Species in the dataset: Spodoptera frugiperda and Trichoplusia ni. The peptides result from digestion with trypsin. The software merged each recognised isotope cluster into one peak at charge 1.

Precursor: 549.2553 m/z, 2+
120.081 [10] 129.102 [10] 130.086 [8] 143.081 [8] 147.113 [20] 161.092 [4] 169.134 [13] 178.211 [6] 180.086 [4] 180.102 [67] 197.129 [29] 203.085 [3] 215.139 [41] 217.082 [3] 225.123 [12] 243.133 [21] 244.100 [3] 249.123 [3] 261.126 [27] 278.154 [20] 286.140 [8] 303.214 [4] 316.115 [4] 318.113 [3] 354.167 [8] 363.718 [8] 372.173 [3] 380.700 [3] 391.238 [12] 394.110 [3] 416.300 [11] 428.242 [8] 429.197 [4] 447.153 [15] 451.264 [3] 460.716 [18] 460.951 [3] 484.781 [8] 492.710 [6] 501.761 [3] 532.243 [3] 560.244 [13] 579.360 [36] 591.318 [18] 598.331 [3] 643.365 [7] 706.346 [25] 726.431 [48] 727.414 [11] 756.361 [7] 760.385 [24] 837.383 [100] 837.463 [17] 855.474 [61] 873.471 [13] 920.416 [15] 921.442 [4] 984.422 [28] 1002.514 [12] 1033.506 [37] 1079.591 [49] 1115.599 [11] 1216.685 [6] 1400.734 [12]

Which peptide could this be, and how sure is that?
{"LM[+15.9949]MDAEIMK": 0.99}

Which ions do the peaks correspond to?
y1: 147.113
y2: 278.154
y3: 391.238
y5: 591.318
y6: 706.346
y7: 837.383
y8: 984.422
y8 2+: 492.710
b2: 261.126
y1-H2O: 129.102
y1-NH3: 130.086
y8-CH4SO 2+: 460.716
b2-CH4SO: 197.129
b7-CH4SO: 756.361
DAE internal: 316.115
MDA internal: 318.113
M[+15.9949]MD internal: 394.110
DAEI internal: 429.197
MDAE internal: 447.153